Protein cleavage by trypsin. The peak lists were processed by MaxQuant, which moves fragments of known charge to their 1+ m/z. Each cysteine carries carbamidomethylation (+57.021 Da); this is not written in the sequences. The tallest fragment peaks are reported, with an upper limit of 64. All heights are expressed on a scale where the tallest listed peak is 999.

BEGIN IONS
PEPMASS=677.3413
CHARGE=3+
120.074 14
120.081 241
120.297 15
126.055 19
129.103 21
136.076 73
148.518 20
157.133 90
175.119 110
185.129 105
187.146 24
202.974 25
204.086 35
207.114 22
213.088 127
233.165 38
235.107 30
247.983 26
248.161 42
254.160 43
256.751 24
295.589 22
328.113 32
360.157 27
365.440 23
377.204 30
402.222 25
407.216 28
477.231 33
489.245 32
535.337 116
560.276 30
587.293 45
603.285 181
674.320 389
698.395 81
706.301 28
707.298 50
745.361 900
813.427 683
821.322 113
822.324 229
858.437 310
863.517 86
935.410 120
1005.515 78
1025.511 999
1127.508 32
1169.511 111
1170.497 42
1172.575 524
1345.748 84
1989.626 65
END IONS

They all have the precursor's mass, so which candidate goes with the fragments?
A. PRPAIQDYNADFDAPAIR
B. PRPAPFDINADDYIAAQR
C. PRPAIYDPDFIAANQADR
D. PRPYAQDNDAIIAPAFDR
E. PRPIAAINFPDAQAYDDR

C
Match counts for b and y ions: 3 for A, 2 for B, 14 for C, 2 for D and 4 for E.

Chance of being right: 0.99
Ions assigned: 175.119: y1, 489.245: y4, 603.285: y5, 674.320: y6, 745.361: y7, 858.437: y8, 1005.515: y9, 254.160: b2, 535.337: b5, 698.395: b6, 813.427: b7, 407.216: b7^2, 1025.511: b9, 1172.575: b10, 157.133: internal-AI-CO, 185.129: internal-AI, 213.088: internal-DP, 328.113: internal-DPD, 360.157: internal-PDF, 560.276: internal-PAIYD, 120.081: imm(F), 136.076: imm(Y)